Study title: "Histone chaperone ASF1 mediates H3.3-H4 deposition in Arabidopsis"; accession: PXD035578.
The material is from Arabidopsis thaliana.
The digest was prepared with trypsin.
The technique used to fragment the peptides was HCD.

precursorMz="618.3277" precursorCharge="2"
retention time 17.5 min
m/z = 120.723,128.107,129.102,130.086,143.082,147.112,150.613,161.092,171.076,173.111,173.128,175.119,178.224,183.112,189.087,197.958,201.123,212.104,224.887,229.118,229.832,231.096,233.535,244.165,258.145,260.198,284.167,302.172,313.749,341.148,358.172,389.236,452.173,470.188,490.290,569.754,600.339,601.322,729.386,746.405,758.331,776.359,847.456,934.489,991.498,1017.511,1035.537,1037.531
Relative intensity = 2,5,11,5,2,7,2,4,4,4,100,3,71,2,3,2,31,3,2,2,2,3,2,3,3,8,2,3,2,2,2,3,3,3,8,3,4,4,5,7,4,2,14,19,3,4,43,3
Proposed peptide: TVTSTQQTELK
Conf.: very high
Alternatives: n/a
Calculated monoisotopic mass: 1234.6405 Da
Mass error: +0.3 ppm
Intensity explained: 69%
Backbone bonds with an ion: 8 of 10
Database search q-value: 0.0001
Annotated peaks: 147.112 (y1), 260.198 (y2), 389.236 (y3), 490.290 (y4), 746.405 (y6), 847.456 (y7), 934.489 (y8), 1035.537 (y9), 201.123 (b2), 302.172 (b3), 129.102 (y1-18), 130.086 (y1-17), 600.339 (y5-18), 601.322 (y5-17), 729.386 (y6-17), 1017.511 (y9-18), 183.112 (b2-18), 173.128 (a2), 161.092 (int. TS-28), 171.076 (int. TS-18), 189.087 (int. TS), 231.096 (int. TE), 358.172 (int. TQQ)